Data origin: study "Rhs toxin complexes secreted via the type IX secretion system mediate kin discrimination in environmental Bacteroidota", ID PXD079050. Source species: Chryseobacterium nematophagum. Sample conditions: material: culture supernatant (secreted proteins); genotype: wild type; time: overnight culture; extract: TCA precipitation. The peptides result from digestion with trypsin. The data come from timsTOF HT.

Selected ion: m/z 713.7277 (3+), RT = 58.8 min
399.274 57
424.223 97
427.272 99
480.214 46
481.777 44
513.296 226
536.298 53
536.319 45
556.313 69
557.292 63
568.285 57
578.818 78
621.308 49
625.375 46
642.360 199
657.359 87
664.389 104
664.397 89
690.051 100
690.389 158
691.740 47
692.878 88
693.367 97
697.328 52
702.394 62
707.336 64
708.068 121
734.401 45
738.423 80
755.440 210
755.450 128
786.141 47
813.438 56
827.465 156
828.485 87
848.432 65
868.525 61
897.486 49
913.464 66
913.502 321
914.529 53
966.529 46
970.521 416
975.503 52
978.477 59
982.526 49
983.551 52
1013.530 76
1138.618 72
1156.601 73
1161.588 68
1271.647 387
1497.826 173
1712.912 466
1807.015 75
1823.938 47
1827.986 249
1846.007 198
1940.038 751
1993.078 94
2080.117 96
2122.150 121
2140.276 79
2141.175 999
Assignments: 399.27 -> a4 | 427.27 -> b4 | 536.30 -> y4 | 578.82 -> y9++ | 642.36 -> b6 | 664.40 -> y5 | 690.05 -> y17+++ | 690.39 -> y17+++ 13C | 692.88 -> y11++ | 738.42 -> b7-NH3 | 755.44 -> b7 | 813.44 -> y13++ | 827.47 -> y6 | 848.43 -> y14-NH3++ | 868.53 -> b8 | 897.49 -> y7-NH3 | 913.50 -> y15++ | 966.53 -> b9-NH3 | 970.52 -> y16++ | 983.55 -> b9 | 1138.62 -> y9-H2O | 1271.65 -> y10 | 1497.83 -> y12 | 1712.91 -> y14 | 1827.99 -> b16-H2O | 1846.01 -> b16 | 1940.04 -> y16 | 1993.08 -> b17
Likeliest peptide: AKNISQLIDELSYKLEFK - near certain, 99%
Calculated mass: 2138.1623 Da
Precursor error: -0.5 ppm
Bonds covered: 14 of 17
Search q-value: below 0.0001
Measured neutral mass: 2138.161 Da